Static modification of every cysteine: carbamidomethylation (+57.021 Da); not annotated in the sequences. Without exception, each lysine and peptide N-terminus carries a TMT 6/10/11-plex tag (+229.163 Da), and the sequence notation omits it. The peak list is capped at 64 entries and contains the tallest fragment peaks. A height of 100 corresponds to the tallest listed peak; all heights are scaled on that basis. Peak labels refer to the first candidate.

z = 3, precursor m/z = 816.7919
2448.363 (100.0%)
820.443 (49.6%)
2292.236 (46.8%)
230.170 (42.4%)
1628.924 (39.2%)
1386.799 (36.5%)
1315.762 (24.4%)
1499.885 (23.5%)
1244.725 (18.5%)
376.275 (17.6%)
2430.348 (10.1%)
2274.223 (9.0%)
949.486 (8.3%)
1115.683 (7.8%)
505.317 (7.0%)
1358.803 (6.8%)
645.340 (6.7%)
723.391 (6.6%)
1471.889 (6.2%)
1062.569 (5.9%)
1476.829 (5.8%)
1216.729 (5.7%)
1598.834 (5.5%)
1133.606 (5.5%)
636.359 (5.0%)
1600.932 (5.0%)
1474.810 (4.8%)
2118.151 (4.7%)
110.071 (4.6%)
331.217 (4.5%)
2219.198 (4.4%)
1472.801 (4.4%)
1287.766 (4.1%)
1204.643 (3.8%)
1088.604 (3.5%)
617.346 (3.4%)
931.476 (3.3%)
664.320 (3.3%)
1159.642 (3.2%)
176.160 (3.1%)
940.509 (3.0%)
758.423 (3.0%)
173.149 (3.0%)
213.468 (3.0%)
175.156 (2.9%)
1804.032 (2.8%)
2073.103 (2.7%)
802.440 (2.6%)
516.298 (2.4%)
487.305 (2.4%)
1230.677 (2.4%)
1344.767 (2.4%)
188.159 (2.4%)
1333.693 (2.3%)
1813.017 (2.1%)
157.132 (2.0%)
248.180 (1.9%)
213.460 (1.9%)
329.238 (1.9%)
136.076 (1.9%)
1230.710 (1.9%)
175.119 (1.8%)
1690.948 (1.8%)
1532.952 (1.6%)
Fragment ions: 376.28: y1, 505.32: y2, 636.36: y3, 723.39: y4, 820.44: y5, 949.49: y6, 1062.57: y7, 1133.61: y8, 1204.64: y9, 1333.69: y10, 1690.95: y11, 1804.03: y12, 2118.15: y15, 331.22: b1, 516.30: b3, 645.34: b4, 758.42: b5, 1115.68: b6, 1244.73: b7, 1315.76: b8, 1386.80: b9, 1499.89: b10, 1628.92: b11, 1813.02: b13, 2073.10: b15, 487.31: y2-H2O, 802.44: y5-H2O, 931.48: y6-H2O, 617.35: a4, 1216.73: a7, 1287.77: a8, 1358.80: a9, 1471.89: a10, 1600.93: a11, 2448.36: p, 230.17: tag ion
Leading candidate: TGQELKEAALEPSMEK (0.99)
Chemical formula: C98[13C]12H185N22[15N]3O34S
Calculated mass: 2447.3550 Da
Share of listed intensity explained: 77%
Cleavages seen: 14 of 15
Source protein: Growth hormone-inducible transmembrane protein (GHITM, Q9H3K2)
Organism: Homo sapiens

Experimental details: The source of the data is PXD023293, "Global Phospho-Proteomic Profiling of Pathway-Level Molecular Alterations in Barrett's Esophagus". Organism of origin: Homo sapiens. Recorded for this sample: material: esophageal biopsy; multiplexed: Barrett's esophagus, paired adjacent normal and non-Barrett's control biopsies. Enzymatic digestion was performed using trypsin. Analysis was carried out on Q Exactive HF-X. Multiply charged fragments may be listed at their singly charged m/z, since the data were charge-deconvoluted.